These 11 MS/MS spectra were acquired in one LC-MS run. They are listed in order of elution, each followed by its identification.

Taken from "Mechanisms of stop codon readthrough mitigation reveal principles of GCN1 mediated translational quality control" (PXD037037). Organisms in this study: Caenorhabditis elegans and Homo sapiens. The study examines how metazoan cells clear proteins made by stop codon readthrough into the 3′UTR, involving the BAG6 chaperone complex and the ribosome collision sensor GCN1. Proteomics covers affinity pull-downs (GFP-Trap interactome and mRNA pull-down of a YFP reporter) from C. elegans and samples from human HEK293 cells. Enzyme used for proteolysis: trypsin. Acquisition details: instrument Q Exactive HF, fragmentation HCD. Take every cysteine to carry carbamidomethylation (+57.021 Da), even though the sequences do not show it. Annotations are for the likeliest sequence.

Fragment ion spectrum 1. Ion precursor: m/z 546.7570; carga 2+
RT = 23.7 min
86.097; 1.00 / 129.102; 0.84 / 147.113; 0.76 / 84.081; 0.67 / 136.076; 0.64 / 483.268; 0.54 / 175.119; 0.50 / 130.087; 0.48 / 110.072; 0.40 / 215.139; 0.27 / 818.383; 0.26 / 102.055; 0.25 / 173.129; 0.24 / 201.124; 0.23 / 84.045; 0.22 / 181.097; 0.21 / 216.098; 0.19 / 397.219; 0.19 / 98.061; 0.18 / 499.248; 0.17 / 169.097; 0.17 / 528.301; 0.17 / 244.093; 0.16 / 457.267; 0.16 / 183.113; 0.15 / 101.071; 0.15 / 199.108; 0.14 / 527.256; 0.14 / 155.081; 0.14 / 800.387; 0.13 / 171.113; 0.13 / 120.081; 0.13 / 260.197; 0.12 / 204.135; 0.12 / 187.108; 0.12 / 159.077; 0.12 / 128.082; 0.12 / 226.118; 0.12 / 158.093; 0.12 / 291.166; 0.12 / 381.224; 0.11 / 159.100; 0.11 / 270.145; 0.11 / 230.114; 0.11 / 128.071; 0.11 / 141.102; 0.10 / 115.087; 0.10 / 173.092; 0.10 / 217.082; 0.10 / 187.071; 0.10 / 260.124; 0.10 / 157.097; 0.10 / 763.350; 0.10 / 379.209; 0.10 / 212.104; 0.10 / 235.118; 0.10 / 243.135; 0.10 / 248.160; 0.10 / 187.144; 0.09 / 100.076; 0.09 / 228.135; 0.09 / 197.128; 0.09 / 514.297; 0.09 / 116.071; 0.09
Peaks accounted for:
- y1 +K, 147.113
- y3 +GS, 291.166
- y7, 763.350
- b2 +VT, 201.124
- y1-H2O, 129.102
- y1-NH3, 130.087
- b2-H2O, 183.113
- a2, 173.129
- imm(E-H2O), 84.045
- imm(K-NH3), 84.081
- imm(L/I), 86.097
- imm(E), 102.055
Best candidate: VTELEDDGSK
Assignment confidence: fairly confident, 90%

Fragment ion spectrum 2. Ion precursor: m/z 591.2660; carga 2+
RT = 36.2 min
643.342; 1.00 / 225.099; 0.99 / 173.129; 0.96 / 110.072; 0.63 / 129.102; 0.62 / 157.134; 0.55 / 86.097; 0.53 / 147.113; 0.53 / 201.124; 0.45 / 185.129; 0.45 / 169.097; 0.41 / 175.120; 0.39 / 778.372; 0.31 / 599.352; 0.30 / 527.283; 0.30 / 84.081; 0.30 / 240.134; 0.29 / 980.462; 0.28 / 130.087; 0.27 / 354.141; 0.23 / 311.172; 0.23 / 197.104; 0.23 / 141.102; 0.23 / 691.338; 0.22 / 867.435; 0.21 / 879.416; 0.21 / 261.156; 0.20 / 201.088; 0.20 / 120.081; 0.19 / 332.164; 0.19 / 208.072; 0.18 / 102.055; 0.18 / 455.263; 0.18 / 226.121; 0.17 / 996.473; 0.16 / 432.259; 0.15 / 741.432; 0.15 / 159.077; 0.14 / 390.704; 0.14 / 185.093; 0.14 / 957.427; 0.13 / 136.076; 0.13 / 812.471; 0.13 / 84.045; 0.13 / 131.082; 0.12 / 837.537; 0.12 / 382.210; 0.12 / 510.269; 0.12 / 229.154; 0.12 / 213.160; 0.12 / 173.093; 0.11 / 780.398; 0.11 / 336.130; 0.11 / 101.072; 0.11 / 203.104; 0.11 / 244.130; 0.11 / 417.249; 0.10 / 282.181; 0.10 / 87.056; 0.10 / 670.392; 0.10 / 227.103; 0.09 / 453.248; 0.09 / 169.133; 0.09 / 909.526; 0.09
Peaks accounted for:
- y1 +K, 147.113
- y2 +N, 261.156
- y8, 957.427
- b2 +SH, 225.099
- b3 +E, 354.141
- y1-H2O, 129.102
- y1-NH3, 130.087
- y2-NH3, 244.130
- b3-H2O, 336.130
- a2, 197.104
- imm(E-H2O), 84.045
- imm(K-NH3), 84.081
- imm(N), 87.056
- imm(E), 102.055
- imm(H), 110.072
- imm(F), 120.081
Best candidate: SHEGFFSENK
Assignment confidence: fairly confident, 90%

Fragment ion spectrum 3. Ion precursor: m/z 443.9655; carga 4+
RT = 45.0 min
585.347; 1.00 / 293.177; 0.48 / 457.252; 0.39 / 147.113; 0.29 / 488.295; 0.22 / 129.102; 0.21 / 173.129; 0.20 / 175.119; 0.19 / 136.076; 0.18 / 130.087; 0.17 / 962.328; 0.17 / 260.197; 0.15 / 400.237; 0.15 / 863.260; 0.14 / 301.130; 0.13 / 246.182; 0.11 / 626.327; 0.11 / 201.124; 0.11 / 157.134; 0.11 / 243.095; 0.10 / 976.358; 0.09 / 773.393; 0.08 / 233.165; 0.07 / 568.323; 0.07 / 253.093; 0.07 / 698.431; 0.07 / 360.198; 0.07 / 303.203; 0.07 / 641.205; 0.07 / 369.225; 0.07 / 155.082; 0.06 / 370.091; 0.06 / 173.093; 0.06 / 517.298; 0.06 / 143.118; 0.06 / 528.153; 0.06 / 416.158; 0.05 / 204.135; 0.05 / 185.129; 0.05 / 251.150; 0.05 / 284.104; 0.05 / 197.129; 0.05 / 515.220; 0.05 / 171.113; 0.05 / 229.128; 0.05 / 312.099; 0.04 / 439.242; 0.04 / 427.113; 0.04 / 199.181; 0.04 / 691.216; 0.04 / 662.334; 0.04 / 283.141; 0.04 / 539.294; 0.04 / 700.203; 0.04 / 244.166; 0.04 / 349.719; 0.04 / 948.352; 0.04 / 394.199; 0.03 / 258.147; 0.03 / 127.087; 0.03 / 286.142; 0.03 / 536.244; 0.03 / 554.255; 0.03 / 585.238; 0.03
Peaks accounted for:
- y1 +K, 147.113
- y4 +GQR, 488.295
- y5 +P, 585.347
- y5++, 293.177
- y6 +I, 698.431
- y6++, 349.719
- b4, 515.220
- b8, 962.328
- y1-H2O, 129.102
- y1-NH3, 130.087
- y5-NH3, 568.323
- internal PGQ, 283.141
- internal DGI, 286.142
- internal YHD, 416.158
- internal PGQR, 439.242
- internal HDCD, 528.153
- imm(Y), 136.076
Best candidate: VYHDCDDGIIPGQRK
Assignment confidence: fairly confident, 90%

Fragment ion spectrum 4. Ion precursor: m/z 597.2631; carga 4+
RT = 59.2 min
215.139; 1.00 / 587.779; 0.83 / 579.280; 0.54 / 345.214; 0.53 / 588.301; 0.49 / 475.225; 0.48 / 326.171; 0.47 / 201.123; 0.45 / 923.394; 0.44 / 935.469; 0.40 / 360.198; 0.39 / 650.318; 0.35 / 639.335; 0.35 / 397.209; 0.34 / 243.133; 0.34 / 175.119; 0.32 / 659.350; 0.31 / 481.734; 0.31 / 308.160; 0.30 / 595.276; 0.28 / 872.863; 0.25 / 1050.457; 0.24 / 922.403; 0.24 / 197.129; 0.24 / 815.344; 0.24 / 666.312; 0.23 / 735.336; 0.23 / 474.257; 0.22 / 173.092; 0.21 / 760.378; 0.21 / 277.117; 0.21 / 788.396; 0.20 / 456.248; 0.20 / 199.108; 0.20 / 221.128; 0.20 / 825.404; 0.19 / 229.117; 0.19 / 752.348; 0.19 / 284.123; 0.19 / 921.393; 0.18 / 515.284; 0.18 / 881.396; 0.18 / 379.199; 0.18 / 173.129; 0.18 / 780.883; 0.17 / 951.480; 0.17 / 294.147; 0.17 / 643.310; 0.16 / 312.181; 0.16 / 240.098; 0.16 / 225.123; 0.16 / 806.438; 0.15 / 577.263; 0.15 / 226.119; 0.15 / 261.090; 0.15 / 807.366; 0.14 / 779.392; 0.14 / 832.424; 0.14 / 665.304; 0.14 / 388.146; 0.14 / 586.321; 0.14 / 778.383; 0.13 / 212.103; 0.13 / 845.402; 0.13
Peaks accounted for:
- y3 +PTK, 345.214
- y4 +E, 474.257
- y6 +YD, 752.348
- y7 +E, 881.396
- y13++, 735.336
- y14++ +C, 815.344
- y15++ +D, 872.863
- y16++ +T, 923.394
- b3 +GPE, 284.123
- y4-H2O, 456.248
- y4-NH3++, 229.117
Best candidate: GPEGSLTDCSGHGHLEYDEPTK
Assignment confidence: fairly confident, 90%

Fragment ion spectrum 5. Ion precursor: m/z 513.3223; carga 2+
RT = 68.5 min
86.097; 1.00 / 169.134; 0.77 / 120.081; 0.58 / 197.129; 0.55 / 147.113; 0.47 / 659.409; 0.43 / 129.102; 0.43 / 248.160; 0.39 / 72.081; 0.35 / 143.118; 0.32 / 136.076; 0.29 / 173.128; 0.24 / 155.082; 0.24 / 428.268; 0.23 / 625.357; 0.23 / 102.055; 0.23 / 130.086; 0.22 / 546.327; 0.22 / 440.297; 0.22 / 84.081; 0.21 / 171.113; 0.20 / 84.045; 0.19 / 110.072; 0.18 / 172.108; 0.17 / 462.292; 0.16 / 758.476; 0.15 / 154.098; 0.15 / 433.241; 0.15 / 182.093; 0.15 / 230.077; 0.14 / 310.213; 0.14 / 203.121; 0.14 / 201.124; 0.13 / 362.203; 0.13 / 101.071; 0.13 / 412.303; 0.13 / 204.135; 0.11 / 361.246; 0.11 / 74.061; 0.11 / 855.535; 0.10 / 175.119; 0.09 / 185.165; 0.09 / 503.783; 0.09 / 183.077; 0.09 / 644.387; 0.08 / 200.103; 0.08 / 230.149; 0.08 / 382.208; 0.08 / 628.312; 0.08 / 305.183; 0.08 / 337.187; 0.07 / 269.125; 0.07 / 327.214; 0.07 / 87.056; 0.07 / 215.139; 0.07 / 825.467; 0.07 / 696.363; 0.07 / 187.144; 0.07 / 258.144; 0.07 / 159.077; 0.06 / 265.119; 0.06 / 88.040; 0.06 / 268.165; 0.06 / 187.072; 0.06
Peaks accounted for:
- y1 +K, 147.113
- y3 +SQ, 362.203
- y4 +A, 433.241
- y5 +L, 546.327
- y6 +I, 659.409
- y7 +V, 758.476
- y8 +P, 855.535
- y8++, 428.268
- b2 +VA, 171.113
- b3 +P, 268.165
- y1-H2O, 129.102
- y1-NH3, 130.086
- y2-NH3, 258.144
- a2, 143.118
- internal PVI, 310.213
- imm(V), 72.081
- imm(Q-NH3), 84.045
- imm(K-NH3), 84.081
- imm(L/I), 86.097
- imm(Q), 101.071
Best candidate: VAPVILASQK
Assignment confidence: confident, 99%

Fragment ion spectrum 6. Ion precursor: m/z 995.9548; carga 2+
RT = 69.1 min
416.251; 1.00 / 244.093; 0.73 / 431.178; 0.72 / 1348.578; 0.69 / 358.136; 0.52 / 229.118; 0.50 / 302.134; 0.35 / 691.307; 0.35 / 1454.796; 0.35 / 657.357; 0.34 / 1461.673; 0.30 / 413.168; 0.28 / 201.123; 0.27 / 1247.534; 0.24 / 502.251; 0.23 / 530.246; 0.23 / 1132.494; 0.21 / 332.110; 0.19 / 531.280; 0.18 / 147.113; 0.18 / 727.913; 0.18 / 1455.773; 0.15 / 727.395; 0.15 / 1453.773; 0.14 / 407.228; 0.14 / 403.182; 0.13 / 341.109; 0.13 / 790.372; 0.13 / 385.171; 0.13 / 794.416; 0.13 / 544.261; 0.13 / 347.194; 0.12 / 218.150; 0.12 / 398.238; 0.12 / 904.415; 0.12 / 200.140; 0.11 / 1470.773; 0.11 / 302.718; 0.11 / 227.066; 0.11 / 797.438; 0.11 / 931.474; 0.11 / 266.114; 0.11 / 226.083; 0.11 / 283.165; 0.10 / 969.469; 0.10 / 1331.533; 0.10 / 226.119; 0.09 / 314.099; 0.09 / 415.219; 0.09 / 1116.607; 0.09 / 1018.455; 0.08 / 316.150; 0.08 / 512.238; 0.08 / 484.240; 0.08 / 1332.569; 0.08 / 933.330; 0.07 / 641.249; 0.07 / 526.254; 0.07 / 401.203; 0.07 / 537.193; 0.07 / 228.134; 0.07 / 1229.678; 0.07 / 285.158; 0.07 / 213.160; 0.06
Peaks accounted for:
- y1 +K, 147.113
- y2 +A, 218.150
- y4 +PT, 416.251
- y5 +D, 531.280
- y6 +C, 691.307
- y7 +V, 790.372
- y8 +N, 904.415
- y9 +N, 1018.455
- y10 +N, 1132.494
- y11 +D, 1247.534
- y12 +T, 1348.578
- y13 +I, 1461.673
- b2 +VE, 229.118
- b3 +S, 316.150
- b4 +D, 431.178
- b5 +V, 530.246
- y2-H2O, 200.140
- y4-H2O, 398.238
- b4-H2O, 413.168
- b5-H2O, 512.238
- a2, 201.123
- a4, 403.182
- a5, 502.251
- internal VI, 213.160
- internal SDV, 302.134
- internal ESD-H2O, 314.099
- internal ESD, 332.110
- internal DPTA, 385.171
- internal SDVI, 415.219
Best candidate: VESDVITDNNNVCDPTAK
Assignment confidence: confident, 99%

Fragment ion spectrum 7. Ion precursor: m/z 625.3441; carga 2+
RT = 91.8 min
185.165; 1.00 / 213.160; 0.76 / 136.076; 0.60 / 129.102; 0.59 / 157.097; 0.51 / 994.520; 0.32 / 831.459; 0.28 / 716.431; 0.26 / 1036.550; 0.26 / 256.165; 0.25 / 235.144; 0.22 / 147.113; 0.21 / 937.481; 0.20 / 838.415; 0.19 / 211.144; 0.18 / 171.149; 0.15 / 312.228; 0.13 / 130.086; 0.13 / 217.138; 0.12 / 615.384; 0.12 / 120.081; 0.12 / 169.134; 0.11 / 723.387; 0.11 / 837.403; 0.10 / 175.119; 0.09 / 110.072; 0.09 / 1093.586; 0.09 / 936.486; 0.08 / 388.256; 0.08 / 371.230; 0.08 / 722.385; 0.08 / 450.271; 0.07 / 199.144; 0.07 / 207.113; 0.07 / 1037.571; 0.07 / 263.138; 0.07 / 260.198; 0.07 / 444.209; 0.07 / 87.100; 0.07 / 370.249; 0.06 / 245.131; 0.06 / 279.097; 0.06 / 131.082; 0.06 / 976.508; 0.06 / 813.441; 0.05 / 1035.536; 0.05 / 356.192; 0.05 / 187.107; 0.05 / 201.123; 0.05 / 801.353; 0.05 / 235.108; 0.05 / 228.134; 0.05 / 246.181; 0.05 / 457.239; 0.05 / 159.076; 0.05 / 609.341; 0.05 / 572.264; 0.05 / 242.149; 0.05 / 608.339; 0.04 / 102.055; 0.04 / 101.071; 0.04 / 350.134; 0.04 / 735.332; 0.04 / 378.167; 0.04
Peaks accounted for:
- y1 +K, 147.113
- y2 +I, 260.198
- y3 +Q, 388.256
- y6 +GGL, 615.384
- y7 +T, 716.431
- y8 +D, 831.459
- y9 +Y, 994.520
- y10 +V, 1093.586
- b2 +GV, 157.097
- b3 +V, 256.165
- y1-NH3, 130.086
- y3-NH3, 371.230
- y8-H2O, 813.441
- y9-H2O, 976.508
- a2, 129.102
- internal GGL, 228.134
- internal GGLQ, 356.192
- internal VYD, 378.167
- imm(Q), 101.071
- imm(Y), 136.076
Best candidate: GVVYDTGGLQIK
Assignment confidence: confident, 99%
Probably mixed in: VIVVDNGTGFVK, 2+, precursor 624.35. Ions: b2 213.160, y2 246.181, b3 312.228, y4 450.271, y6 608.339, y7 722.385

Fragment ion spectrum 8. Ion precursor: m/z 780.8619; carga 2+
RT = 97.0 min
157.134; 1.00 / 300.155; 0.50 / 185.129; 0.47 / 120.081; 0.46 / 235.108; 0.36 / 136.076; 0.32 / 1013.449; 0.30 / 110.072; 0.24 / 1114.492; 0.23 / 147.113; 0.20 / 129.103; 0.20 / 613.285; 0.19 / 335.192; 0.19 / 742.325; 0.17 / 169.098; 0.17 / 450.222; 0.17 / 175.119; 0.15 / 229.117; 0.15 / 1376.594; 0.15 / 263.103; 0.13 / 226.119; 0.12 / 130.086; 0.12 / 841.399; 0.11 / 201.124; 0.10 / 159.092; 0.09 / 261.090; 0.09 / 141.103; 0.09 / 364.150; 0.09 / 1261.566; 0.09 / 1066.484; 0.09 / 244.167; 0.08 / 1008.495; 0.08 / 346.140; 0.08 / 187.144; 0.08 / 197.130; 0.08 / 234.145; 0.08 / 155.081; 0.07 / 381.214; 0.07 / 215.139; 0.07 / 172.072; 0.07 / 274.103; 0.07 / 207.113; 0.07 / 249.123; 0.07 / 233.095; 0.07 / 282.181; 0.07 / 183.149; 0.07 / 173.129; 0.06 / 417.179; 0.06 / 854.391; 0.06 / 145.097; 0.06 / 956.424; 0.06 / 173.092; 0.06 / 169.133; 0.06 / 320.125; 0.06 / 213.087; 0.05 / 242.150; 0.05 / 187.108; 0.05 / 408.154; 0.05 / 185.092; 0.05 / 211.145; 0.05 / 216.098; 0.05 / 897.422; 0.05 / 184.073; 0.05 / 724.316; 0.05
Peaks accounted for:
- y1 +K, 147.113
- y2 +S, 234.145
- y3 +T, 335.192
- y4 +D, 450.222
- y5 +Y, 613.285
- y6 +E, 742.325
- y7 +V, 841.399
- y8 +D, 956.424
- y9 +G, 1013.449
- y10 +T, 1114.492
- y11 +F, 1261.566
- y12 +D, 1376.594
- b2 +AI, 185.129
- b3 +D, 300.155
- y1-H2O, 129.103
- y1-NH3, 130.086
- y6-H2O, 724.316
- a2, 157.134
- internal ID-CO, 201.124
- internal ID, 229.117
- internal DF-CO, 235.108
- internal FT, 249.123
- internal DF, 263.103
- internal TGD, 274.103
- internal DFT-H2O, 346.140
- internal DFT, 364.150
- imm(F), 120.081
- imm(Y), 136.076
Best candidate: AIDFTGDVEYDTSK
Assignment confidence: confident, 99%

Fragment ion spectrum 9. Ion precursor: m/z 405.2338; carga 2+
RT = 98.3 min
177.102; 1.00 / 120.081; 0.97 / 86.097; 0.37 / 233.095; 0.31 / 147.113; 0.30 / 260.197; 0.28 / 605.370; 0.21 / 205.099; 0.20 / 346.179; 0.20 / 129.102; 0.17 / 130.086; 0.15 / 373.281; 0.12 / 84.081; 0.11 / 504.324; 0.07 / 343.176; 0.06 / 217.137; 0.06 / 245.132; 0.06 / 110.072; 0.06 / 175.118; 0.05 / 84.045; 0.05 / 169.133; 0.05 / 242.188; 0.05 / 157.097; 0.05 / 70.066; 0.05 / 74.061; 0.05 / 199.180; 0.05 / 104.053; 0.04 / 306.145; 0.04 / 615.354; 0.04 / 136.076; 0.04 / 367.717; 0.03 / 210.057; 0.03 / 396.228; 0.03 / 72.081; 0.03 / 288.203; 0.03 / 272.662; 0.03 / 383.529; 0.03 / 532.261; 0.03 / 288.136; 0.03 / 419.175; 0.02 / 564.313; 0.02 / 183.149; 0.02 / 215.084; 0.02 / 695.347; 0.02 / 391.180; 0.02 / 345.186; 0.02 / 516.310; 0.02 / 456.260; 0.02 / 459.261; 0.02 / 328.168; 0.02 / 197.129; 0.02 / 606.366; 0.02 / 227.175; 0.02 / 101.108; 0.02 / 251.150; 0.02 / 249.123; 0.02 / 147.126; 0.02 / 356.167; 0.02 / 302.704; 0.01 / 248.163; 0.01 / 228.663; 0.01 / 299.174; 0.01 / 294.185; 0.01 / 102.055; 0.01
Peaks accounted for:
- y1 +K, 147.113
- y2 +L, 260.197
- y3 +I, 373.281
- y4 +M, 504.324
- y5 +T, 605.370
- b2 +GF, 205.099
- b3 +T, 306.145
- y1-H2O, 129.102
- y1-NH3, 130.086
- y2-H2O, 242.188
- y5-H2O++, 294.185
- y6-H2O++, 367.717
- b3-H2O, 288.136
- b4-H2O, 419.175
- b5-H2O, 532.261
- a2, 177.102
- p-H2O++, 396.228
- internal IL-CO, 199.180
- internal TM-H2O, 215.084
- internal MI-CO, 217.137
- internal IL, 227.175
- internal TM, 233.095
- internal MI, 245.132
- internal FT, 249.123
- internal TMI-H2O, 328.168
- internal TMI, 346.179
- internal TMIL, 459.261
- imm(T), 74.061
- imm(K-NH3), 84.081
- imm(L/I), 86.097
- imm(K), 101.108
- imm(M), 104.053
- imm(F), 120.081
Best candidate: GFTMILK
Assignment confidence: confident, 98%

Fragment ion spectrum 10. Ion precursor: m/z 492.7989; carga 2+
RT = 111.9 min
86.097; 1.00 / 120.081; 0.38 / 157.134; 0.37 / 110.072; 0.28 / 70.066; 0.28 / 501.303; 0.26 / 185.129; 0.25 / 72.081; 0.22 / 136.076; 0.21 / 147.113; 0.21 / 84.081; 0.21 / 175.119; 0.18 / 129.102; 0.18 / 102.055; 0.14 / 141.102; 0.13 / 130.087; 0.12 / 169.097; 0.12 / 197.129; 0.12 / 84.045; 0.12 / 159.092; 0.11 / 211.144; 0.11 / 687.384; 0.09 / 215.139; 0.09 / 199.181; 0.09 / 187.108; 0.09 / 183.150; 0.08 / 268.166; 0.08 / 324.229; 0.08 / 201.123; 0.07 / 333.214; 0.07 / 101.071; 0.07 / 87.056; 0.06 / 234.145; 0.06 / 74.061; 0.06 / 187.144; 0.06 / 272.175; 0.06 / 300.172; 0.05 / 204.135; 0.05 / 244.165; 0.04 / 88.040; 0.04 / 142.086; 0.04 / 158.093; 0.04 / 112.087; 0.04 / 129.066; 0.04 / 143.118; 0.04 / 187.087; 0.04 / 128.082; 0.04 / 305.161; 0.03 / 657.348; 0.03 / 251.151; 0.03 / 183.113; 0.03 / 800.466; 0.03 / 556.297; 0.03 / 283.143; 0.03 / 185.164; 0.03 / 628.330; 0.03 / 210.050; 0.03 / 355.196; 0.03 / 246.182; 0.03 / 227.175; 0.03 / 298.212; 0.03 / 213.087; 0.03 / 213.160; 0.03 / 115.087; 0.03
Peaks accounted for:
- y1 +K, 147.113
- y2 +S, 234.145
- y3 +V, 333.214
- y5 +PA, 501.303
- y6 +W, 687.384
- y7 +L, 800.466
- b2 +AL, 185.129
- b3 +L, 298.212
- y1-H2O, 129.102
- y1-NH3, 130.087
- a2, 157.134
- internal PA-CO, 141.102
- internal PA, 169.097
- internal VS, 187.108
- internal LL-CO, 199.181
- internal LL, 227.175
- internal PAV, 268.166
- internal LW-CO, 272.175
- internal LW, 300.172
- internal PAVS, 355.196
- imm(P), 70.066
- imm(V), 72.081
- imm(K-NH3), 84.081
- imm(L/I), 86.097
- imm(W), 159.092
Best candidate: ALLWPAVSK
Assignment confidence: confident, 99%

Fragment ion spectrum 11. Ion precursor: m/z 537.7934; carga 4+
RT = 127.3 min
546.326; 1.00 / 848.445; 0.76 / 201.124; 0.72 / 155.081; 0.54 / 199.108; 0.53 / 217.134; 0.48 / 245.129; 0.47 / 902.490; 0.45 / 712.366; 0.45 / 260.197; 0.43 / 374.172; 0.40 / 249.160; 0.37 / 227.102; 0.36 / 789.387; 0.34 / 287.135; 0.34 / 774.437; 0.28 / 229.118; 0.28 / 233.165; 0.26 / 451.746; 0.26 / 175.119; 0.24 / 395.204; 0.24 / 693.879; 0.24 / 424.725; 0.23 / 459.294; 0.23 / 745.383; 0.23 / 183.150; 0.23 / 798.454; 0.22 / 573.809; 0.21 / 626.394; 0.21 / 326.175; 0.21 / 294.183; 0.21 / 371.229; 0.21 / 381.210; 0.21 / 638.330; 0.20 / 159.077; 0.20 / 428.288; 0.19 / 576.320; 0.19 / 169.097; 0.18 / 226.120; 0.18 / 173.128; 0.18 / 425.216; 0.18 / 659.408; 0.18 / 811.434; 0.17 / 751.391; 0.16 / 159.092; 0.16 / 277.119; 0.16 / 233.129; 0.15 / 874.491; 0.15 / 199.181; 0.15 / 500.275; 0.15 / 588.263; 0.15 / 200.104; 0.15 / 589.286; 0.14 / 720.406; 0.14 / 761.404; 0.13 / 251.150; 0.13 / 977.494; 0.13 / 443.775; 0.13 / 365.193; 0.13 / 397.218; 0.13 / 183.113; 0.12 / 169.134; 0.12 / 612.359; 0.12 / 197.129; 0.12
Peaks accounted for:
- y2 +IK, 260.197
- y4 +AQ, 459.294
- y5 +S, 546.326
- y6 +I, 659.408
- y7 +D, 774.437
- b2 +VT, 201.124
- b4 +SH, 425.216
- b8++, 395.204
- b9 +L, 902.490
- b9++, 451.746
- b10++ +P, 500.275
- b11++ +F, 573.809
- b12++ +E, 638.330
- b14++ +VD, 745.383
- y3-NH3, 371.229
- b2-H2O, 183.113
- a2, 173.128
- a4, 397.218
- a9, 874.491
- internal SAQ, 287.135
- internal HIGG, 365.193
- internal PFE, 374.172
Best candidate: VTSHIGGHLPFEVDISAQIK
Assignment confidence: confident, 99%